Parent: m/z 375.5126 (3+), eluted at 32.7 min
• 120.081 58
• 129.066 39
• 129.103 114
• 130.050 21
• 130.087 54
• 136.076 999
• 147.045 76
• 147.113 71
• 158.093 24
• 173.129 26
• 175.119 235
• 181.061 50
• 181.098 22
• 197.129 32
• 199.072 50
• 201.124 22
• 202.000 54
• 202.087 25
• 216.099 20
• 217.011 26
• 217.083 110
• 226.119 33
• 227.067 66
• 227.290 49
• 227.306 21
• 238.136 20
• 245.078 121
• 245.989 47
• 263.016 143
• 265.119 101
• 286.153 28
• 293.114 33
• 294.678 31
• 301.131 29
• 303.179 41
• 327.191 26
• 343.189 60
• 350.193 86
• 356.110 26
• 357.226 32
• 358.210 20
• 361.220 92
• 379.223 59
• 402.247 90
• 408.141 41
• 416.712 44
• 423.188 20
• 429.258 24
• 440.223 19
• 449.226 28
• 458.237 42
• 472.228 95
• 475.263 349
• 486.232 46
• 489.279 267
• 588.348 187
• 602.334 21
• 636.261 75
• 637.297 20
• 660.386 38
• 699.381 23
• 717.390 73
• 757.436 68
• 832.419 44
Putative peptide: YEDEINK[Carboxymethyl]R, probability 0.75
Observed mass: 1123.516 Da
Explained peaks: Imm-Y 136.076; y_1-NH3 158.093; y_1 175.119; internal ED-CO 217.083; internal ED-H2O 227.067; y_3(2+) 238.136; internal ED 245.078; a_2 265.119; b_2 293.114; y_4(2+) 294.678; y_5-H2O(2+) 350.193; y_2 361.220; b_3 408.141; y_6(2+) 416.712; y_3-NH3 458.237; y_7-H2O(2+) 472.228; y_3 475.263; y_4 588.348; y_5-H2O 699.381; y_5 717.390; y_6 832.419

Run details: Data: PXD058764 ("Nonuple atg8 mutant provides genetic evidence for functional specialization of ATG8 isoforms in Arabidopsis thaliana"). Source organism: Arabidopsis thaliana. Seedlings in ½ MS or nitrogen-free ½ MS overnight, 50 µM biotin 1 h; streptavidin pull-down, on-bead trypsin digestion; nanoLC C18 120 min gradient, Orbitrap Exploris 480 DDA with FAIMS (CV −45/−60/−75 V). Proteolytic enzyme: trypsin. Instrument: Orbitrap Exploris 480 (fragmentation by HCD).